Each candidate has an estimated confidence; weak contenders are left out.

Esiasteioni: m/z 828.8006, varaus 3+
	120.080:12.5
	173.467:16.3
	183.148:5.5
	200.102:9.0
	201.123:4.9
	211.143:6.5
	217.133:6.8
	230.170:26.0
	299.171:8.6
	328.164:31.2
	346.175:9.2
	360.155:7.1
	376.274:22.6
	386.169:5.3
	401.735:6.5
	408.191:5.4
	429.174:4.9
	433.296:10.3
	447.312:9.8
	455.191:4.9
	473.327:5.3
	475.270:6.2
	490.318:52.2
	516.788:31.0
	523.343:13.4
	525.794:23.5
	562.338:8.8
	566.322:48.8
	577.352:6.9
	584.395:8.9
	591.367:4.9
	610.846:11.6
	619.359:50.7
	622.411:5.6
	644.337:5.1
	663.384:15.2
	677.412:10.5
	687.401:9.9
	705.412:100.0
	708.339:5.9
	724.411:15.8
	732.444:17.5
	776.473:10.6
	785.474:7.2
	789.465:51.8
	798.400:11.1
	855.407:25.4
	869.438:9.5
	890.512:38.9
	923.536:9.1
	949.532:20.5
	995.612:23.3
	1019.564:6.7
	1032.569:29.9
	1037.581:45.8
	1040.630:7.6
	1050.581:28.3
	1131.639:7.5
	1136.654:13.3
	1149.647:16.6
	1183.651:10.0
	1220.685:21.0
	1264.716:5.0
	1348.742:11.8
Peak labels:
m/z 376.27: y1 +K[TMT6plex]
m/z 433.30: y2 +G
m/z 619.36: y3 +E[Carbamidomethyl]
m/z 732.44: y4 +I
m/z 789.47: y5 +G
m/z 890.51: y6 +T
m/z 1037.58: y7 +F
m/z 1136.65: y8 +V
m/z 1264.72: y9 +Q
m/z 490.32: b2 +[TMT6plex]-FL
m/z 577.35: b3 +S
m/z 705.41: b4 +Q
m/z 949.53: b6 +PF
m/z 1050.58: b7 +T
m/z 1149.65: b8 +V
m/z 1220.69: b9 +A
m/z 1348.74: b10 +Q
m/z 1019.56: y7-H2O
m/z 687.40: b4-H2O
m/z 1032.57: b7-H2O
m/z 1131.64: b8-H2O
m/z 677.41: a4
m/z 200.10: AQ internal
m/z 201.12: LS internal
m/z 299.17: VAQ internal
m/z 328.16: PFT-H2O internal
m/z 346.18: PFT internal
m/z 644.34: PFTVAQ internal
m/z 120.08: imm F
m/z 230.17: tag ion
Best candidate: [TMT6plex]-FLSQPFTVAQVFTGIE[Carbamidomethyl]GK[TMT6plex]
Match confidence: medium
Close rivals: none close
Observed mass: 2483.380 Da

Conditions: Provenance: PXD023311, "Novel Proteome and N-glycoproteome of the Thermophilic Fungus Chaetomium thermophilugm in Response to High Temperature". Material from Thermochaetoides thermophila was analysed. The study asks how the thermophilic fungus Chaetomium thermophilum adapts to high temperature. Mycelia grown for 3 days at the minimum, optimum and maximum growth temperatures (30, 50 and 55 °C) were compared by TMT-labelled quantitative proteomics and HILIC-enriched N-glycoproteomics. Conditions of this sample: strain: CGMCC 3.17990; material: mycelium; medium: CCM medium; time: 3 days growth; temperature: 30, 50 and 55 °C mixed in one TMT set; fraction: 8. The digesting enzyme was trypsin. Acquired on Q Exactive Plus with HCD.